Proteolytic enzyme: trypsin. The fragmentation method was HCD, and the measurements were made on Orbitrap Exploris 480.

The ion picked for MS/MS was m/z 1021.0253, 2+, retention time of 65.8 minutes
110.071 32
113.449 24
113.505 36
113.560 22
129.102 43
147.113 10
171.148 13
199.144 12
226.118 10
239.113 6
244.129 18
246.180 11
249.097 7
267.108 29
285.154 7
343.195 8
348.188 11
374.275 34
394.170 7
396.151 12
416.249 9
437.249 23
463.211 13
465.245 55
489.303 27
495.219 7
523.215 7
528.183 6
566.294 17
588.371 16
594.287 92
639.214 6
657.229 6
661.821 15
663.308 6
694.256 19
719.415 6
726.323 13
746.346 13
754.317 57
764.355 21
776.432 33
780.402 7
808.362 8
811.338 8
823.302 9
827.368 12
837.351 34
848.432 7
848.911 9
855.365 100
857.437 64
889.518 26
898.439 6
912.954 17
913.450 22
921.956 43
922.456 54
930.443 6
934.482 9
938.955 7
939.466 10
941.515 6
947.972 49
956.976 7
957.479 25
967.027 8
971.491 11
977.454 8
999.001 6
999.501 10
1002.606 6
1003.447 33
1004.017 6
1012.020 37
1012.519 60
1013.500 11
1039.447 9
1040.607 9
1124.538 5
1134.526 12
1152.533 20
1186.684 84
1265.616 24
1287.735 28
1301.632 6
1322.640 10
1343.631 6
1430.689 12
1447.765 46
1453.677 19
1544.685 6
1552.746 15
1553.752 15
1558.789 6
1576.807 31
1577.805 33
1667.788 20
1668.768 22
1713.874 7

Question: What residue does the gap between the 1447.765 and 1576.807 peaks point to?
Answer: Subtraction gives 129.042, which matches the residue mass of glutamate (E) (129.043).

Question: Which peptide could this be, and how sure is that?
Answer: VVEHEC(+57.02)TPSILGMVDKVK
Confidence: confident

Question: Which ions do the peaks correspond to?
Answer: 147.11 = y1; 246.18 = y2; 374.28 = y3; 489.30 = y4; 588.37 = y5; 719.42 = y6; 776.43 = y7; 889.52 = y8; 1002.61 = y9; 1186.68 = y11; 1287.74 = y12; 1447.77 = y13; 1576.81 = y14; 1713.87 = y15; 857.44 = y15++; 921.96 = y16++; 971.49 = y17++; 199.14 = b2; 465.25 = b4; 594.29 = b5; 754.32 = b6; 855.37 = b7; 1039.45 = b9; 1152.53 = b10; 1265.62 = b11; 1322.64 = b12; 661.82 = b12++; 1453.68 = b13; 1552.75 = b14; 1667.79 = b15; 898.44 = b16++; 947.97 = b17++; 129.10 = y1-H2O; 1558.79 = y14-H2O; 848.43 = y15-H2O++; 912.95 = y16-H2O++; 913.45 = y16-NH3++; 837.35 = b7-H2O; 1134.53 = b10-H2O; 939.47 = b17-NH3++; 171.15 = a2; 437.25 = a4; 566.29 = a5; 726.32 = a6; 827.37 = a7; 1124.54 = a10; 1012.02 = prec-H2O++; 1012.52 = prec-NH3++; 239.11 = int. EH-CO; 244.13 = int. DK; 249.10 = int. EH-H2O; 267.11 = int. EH; 343.20 = int. VDK; 396.15 = int. EHE; 495.22 = int. VEHE; 528.18 = int. HEC(+57.02)T; 110.07 = H immonium; 922.46 = y16++ iso1; 1553.75 = b14 iso1; 1577.81 = y14 iso1

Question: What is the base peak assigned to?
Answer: m/z: 855.365 | Ion: b7 | Description: the first 7 residues (VVEHECT), charge 1+

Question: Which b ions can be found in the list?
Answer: b2, b4, b5, b6, b7, b9, b10, b11, b12, b13, b14, b15, b16 and b17.